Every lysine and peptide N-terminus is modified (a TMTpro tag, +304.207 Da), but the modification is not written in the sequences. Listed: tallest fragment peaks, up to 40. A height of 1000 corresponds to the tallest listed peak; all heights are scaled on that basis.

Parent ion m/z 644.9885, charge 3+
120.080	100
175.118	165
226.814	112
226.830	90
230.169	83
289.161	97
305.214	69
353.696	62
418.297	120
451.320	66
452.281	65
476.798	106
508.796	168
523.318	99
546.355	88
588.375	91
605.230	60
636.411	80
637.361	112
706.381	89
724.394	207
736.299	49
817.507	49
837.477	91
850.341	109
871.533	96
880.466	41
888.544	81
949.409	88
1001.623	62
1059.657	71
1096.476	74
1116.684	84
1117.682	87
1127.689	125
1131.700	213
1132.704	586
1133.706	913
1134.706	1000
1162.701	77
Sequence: FANSLFVNNW(diox)DNR [85%] or something else [15%]
Elemental formula: C80[13C]7H126N22[15N]2O26; Precursor mass error: -0.7 ppm; Matched intensity: 24%; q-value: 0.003; Order not fixed by the main ion series: N9-D11
Matched peaks: 175.118: y1, 289.161: y2, 736.299: y5, 850.341: y6, 949.409: y7, 1096.476: y8, 452.281: b1, 523.318: b2, 637.361: b3, 724.394: b4, 837.477: b5, 605.230: y4-17, 706.381: b4-18, 120.080: imm. F, 305.214: cleaved tag

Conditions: Proteolytic enzyme: trypsin. MS instrument: Orbitrap Fusion Lumos.